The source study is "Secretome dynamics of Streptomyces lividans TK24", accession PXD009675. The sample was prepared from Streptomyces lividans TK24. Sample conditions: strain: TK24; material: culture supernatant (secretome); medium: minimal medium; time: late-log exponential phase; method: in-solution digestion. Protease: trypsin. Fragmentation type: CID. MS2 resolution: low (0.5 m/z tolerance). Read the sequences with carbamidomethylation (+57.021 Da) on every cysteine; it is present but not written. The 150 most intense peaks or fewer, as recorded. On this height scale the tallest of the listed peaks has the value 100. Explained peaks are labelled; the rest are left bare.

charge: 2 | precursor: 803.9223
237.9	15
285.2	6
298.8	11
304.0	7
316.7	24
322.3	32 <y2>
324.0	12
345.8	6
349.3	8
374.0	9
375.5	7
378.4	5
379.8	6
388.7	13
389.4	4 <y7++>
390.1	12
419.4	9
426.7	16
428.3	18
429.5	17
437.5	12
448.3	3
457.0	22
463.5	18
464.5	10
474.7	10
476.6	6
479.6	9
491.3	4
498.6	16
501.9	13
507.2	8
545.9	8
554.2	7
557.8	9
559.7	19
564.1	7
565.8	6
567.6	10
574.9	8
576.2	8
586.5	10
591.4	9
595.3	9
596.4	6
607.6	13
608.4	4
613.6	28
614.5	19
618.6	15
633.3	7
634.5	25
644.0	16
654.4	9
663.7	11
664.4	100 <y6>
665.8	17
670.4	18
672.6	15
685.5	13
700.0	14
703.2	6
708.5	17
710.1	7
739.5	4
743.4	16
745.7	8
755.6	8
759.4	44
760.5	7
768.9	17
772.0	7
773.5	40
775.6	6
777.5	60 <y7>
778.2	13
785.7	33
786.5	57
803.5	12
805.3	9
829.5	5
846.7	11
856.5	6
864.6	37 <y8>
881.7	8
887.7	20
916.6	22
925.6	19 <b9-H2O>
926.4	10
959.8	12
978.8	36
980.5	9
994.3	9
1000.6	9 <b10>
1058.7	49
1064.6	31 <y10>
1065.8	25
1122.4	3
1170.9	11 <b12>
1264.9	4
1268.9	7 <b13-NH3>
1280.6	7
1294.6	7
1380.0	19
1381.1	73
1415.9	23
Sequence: QVPFASLSLGGIDM[Oxidation]R, high
Theoretical neutral mass: 1605.8185 Da | Error: +7.2 ppm | Matched intensity: 19% | Bonds covered: 7 of 14 | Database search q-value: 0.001 | Precursor neutral mass: 1605.830 Da | Stretches of unproven order: Q1-A5, S6-L7, G11-I12, M14-R15